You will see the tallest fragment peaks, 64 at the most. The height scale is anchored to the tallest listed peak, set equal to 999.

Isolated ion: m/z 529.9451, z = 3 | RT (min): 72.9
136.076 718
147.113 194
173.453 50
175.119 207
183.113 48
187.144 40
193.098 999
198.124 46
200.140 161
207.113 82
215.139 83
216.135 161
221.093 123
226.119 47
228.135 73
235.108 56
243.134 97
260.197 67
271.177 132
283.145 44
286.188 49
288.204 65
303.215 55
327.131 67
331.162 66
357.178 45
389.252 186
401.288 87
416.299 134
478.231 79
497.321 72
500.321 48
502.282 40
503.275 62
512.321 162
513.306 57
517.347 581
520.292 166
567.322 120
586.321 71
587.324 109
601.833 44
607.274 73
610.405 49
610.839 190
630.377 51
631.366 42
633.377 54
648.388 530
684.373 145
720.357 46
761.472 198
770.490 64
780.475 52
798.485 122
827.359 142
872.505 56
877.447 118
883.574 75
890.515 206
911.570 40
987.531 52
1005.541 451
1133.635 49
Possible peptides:
* GYFSKDELMTLRK	firm, 99%
Mods: none; Theoretical neutral mass: 1586.8127 Da; Cleavages seen: 11 of 12; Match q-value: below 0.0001; Protein match: Transketolase, thiamine diphosphate binding domain protein (tkt, D5RFZ0); Position in protein: 82-94; Species: Fusobacterium nucleatum; Observed mass: 1586.813 Da; Stretches of unproven order: G1-Y2
Fragment assignments:
136.076 718 imm(Y)
147.113 194 y_1
173.453 50 ?
175.119 207 ?
183.113 48 ?
187.144 40 int TL-CO
193.098 999 a_2
198.124 46 int SK-H2O
200.140 161 y_3-NH3 2+
207.113 82 int FS-CO
215.139 83 int TL
216.135 161 int SK
221.093 123 b_2
226.119 47 ?
228.135 73 ?
235.108 56 int FS
243.134 97 int EL
260.197 67 ?
271.177 132 ?
283.145 44 b_5-H2O 2+
286.188 49 y_2-NH3
288.204 65 ?
303.215 55 y_2
327.131 67 ?
331.162 66 int SKD
357.178 45 ?
389.252 186 ?
401.288 87 ?
416.299 134 y_3
478.231 79 int FSKD
497.321 72 ?
500.321 48 y_4-NH3
502.282 40 int MTLR
503.275 62 y_8 2+
512.321 162 ?
513.306 57 ?
517.347 581 y_4
520.292 166 ?
567.322 120 y_9 2+
586.321 71 ?
587.324 109 ?
601.833 44 y_10-H2O 2+
607.274 73 ?
610.405 49 ?
610.839 190 y_10 2+
630.377 51 y_5-H2O
631.366 42 y_5-NH3
633.377 54 ?
648.388 530 y_5
684.373 145 y_11 2+
720.357 46 ?
761.472 198 y_6
770.490 64 ?
780.475 52 ?
798.485 122 ?
827.359 142 b_7
872.505 56 y_7-H2O
877.447 118 ?
883.574 75 ?
890.515 206 y_7
911.570 40 ?
987.531 52 y_8-H2O
1005.541 451 y_8
1133.635 49 y_9

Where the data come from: The sample comes from Fusobacterium nucleatum subsp. nucleatum ATCC 23726. The sample: strain: ATCC 23726; material: cells; genome: NZ_CP028109.1. Proteolysis: trypsin. Which instrument and fragmentation? Orbitrap Fusion and HCD.